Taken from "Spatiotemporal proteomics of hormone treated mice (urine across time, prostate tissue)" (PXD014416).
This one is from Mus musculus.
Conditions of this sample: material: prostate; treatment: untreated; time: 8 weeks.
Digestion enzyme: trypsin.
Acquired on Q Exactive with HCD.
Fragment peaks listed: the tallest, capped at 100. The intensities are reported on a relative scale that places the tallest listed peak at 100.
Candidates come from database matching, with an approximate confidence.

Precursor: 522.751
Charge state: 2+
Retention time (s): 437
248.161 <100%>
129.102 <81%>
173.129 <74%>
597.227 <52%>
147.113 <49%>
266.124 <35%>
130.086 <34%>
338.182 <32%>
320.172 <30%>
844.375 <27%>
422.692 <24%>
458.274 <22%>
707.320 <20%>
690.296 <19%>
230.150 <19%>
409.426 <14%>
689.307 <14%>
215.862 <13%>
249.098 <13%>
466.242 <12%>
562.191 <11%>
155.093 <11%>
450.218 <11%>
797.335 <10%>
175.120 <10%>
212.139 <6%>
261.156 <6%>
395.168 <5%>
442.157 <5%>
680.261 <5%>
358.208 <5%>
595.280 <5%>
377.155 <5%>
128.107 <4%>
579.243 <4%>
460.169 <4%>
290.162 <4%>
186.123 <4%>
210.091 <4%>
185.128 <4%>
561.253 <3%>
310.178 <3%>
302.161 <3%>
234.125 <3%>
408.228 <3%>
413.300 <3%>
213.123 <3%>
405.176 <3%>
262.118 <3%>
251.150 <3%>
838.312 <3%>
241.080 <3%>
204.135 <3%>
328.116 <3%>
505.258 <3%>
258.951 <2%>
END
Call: SIHQESDTK
Match probability: 99%
Competing matches: nothing close
PTMs: none
Molecular formula: C42H69N13O18
Calculated mass: 1043.4884 Da
Explained intensity: 72%
Bonds covered: 6 of 8
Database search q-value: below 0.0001
Taxon: Mus musculus
Precursor neutral mass: 1043.487 Da
Order taken from the database: S1-I2, S6-D7
Assignments: 129.10 = y1-H2O | 130.09 = y1-NH3 | 147.11 = y1 | 173.13 = a2 | 230.15 = y2-H2O | 248.16 = y2 | 251.15 = int(IH) | 266.12 = int(HQ) | 320.17 = b3-H2O | 338.18 = b3 | 377.16 = int(HQE-H2O) | 395.17 = int(HQE) | 422.69 = y7(2+) | 450.22 = y4 | 460.17 = int(QESD) | 466.24 = b4 | 561.25 = y5-H2O | 595.28 = b5 | 689.31 = y6-H2O | 690.30 = y6-NH3 | 707.32 = y6 | 797.34 = b7 | 844.38 = y7